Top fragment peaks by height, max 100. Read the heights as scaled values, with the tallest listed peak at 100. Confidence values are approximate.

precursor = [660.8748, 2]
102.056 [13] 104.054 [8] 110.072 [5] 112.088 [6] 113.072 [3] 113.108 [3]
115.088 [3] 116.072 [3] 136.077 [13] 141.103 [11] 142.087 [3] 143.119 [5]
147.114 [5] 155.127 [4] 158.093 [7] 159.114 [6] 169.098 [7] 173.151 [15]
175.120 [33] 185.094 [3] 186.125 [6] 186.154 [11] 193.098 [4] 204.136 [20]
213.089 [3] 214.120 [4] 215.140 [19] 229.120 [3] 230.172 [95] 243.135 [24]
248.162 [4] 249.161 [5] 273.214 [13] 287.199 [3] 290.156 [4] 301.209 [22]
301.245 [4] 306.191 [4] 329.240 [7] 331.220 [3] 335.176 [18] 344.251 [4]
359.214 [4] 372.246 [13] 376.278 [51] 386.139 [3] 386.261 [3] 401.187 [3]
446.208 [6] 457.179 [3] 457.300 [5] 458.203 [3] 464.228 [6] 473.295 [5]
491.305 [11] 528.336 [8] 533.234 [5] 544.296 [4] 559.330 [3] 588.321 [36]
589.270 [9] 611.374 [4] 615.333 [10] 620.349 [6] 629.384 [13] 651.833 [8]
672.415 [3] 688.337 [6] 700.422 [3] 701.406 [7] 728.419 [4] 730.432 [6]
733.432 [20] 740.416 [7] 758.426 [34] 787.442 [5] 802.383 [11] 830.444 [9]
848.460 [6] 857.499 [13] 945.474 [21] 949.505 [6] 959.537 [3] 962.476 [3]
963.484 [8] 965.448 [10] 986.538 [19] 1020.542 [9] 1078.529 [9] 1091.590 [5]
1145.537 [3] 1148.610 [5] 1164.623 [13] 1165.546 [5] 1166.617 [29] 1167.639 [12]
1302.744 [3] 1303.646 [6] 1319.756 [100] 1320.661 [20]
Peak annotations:
ion	m/z
tag ion	230.17
y(1)	376.28
b(4)	588.32
b(1)	301.21
b(7)	945.47
y(4)	733.43
a(1)	273.21
b(2)	372.25
imm E	102.06
y(2)	491.31
y(7)	1020.54
b(6)	830.44
b(5)	701.41
y(6)	949.51
y(3)	620.35
y(5)	848.46
b(3)	473.30
a(2)	344.25
Best candidate: [+229.1629]-AATDLEDK[+229.1629], probability 99%
Modified residues: a TMT 6/10/11-plex tag on the N-terminus and a TMT 6/10/11-plex tag on K8 | Theoretical neutral mass: 1319.7338 Da | Explained intensity: 32% | Backbone bonds with an ion: 7 of 7 | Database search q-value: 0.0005 | Protein: Ancillary SecYEG translocon subunit (H16_A2362, Q0K964) | Position in protein: 75-82 | Order not shown by the fragments: none

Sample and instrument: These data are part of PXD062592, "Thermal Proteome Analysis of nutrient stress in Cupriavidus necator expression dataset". Sample origin: Cupriavidus necator H16. Cells lysed in urea or heated over a 30–100 °C gradient then lysed; tryptic digestion, TMT-10plex labelling for thermal profiling; nano-LC C18, 300 min gradient; Q Exactive positive mode, top-12 DDA HCD; MaxQuant search. The sample: strain: H16; material: cells. Digestion protease: trypsin. The peptides were measured on Q Exactive. Processing: isotope clusters collapsed and converted to charge 1; other peaks left as measured.